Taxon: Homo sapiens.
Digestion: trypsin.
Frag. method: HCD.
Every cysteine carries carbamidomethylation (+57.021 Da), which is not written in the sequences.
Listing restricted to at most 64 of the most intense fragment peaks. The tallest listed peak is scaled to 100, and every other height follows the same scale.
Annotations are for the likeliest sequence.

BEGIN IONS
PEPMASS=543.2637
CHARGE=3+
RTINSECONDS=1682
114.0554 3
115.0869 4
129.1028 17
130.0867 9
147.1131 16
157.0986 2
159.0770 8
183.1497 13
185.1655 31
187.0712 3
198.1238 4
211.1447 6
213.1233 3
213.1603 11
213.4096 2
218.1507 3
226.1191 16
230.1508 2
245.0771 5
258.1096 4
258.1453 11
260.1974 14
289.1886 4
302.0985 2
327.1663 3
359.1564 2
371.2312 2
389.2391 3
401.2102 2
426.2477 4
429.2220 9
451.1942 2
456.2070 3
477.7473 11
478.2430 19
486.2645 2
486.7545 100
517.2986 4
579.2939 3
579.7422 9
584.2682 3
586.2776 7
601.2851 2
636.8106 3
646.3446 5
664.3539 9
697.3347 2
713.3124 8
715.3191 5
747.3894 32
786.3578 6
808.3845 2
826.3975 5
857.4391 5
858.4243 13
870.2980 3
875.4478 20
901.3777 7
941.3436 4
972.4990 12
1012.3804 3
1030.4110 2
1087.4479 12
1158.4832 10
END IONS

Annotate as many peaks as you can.
147.1131 -> y1 +K | 218.1507 -> y2 +A | 289.1886 -> y3 +A | 426.2477 -> y4 +H | 586.2776 -> y5 +C | 715.3191 -> y6 +E | 786.3578 -> y7 +A | 901.3777 -> y8 +D | 451.1942 -> y8^2 | 1087.4479 -> y10 +GE | 1158.4832 -> y11 +A | 579.7422 -> y11^2 | 213.1603 -> b2 +VL | 371.2312 -> b4 +TG | 129.1028 -> y1-H2O | 130.0867 -> y1-NH3 | 185.1655 -> a2 | 258.1096 -> int AGE | 258.1453 -> int TGV | 302.0985 -> int GED

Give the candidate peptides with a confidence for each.
VLTGVAGEDAECHAAK - 0.99